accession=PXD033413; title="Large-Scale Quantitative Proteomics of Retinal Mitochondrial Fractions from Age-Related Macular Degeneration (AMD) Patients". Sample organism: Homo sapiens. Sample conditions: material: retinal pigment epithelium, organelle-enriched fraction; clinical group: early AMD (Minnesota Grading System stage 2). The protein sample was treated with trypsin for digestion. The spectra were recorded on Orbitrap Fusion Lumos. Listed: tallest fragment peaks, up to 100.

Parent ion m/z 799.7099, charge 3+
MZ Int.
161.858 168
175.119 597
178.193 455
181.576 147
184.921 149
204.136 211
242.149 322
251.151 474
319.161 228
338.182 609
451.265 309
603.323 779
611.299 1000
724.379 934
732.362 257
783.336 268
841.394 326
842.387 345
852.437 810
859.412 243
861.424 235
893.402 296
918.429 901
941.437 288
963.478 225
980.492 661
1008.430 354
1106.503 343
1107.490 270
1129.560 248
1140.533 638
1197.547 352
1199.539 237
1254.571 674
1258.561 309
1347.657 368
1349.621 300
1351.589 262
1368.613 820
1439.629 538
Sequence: QKGTNVC(+57.02)AVANGGC(+57.02)QQLC(+57.02)LYR
Posterior probability: 0.99
Next best: n/a
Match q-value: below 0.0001 | Protein's organism: Homo sapiens | Residues whose order the peaks leave open: Q1-A8, V9-A10
Peak annotations:
175.119 → y1
242.149 → internal QL
338.182 → y2
451.265 → y3
611.299 → y4
724.379 → y5
841.394 → b8-H2O
842.387 → b8-NH3
852.437 → y6
859.412 → b8
963.478 → y7-NH3
980.492 → y7
1140.533 → y8
1197.547 → y9
1254.571 → y10
1351.589 → y11-NH3
1368.613 → y11